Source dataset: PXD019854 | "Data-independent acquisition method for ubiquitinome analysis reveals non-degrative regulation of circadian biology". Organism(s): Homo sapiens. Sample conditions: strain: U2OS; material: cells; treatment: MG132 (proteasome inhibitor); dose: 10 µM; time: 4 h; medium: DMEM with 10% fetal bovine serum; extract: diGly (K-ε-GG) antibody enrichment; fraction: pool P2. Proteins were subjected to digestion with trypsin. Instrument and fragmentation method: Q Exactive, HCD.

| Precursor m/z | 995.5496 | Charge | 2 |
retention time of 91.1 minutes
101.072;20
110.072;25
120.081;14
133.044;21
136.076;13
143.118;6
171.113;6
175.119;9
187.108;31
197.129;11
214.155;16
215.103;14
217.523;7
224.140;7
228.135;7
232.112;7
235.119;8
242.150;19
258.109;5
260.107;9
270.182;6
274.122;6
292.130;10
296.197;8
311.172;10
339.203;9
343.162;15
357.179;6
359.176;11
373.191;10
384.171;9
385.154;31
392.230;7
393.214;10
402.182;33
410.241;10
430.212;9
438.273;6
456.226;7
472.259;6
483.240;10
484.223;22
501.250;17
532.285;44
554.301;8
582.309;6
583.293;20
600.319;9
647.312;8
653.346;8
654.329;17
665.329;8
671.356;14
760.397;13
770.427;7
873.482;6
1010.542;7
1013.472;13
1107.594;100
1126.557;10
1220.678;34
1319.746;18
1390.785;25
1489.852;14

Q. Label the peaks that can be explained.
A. 175.119: y1, 532.285: y6, 647.312: y7, 760.397: y8, 873.482: y9, 1010.542: y10, 1107.594: y11, 554.301: y11(2+), 1220.678: y12, 1319.746: y13, 1390.785: y14, 1489.852: y15, 242.150: b2, 402.182: b3, 501.250: b4, 600.319: b5, 671.356: b6, 770.427: b7, 224.140: b2-18, 384.171: b3-18, 385.154: b3-17, 483.240: b4-18, 484.223: b4-17, 582.309: b5-18, 583.293: b5-17, 653.346: b6-18, 654.329: b6-17, 101.072: a1, 214.155: a2, 143.118: int VA-28, 171.113: int VA, 232.112: int C[+57.0215]V-28, 235.119: int PH, 260.107: int C[+57.0215]V, 270.182: int VVA, 274.122: int LC[+57.0215], 359.176: int C[+57.0215]VV, 373.191: int LC[+57.0215]V, 430.212: int C[+57.0215]VVA, 472.259: int LC[+57.0215]VV, 110.072: imm H, 133.044: imm C(cam)

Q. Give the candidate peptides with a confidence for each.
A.
- QLC[+57.0215]VVAVLPHILDTGAAGR, 99%

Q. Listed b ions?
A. b2, b3, b4, b5, b6 and b7.

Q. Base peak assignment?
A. Identity of m/z 1107.594: y11 - the last 11 residues (PHILDTGAAGR), charge 1+.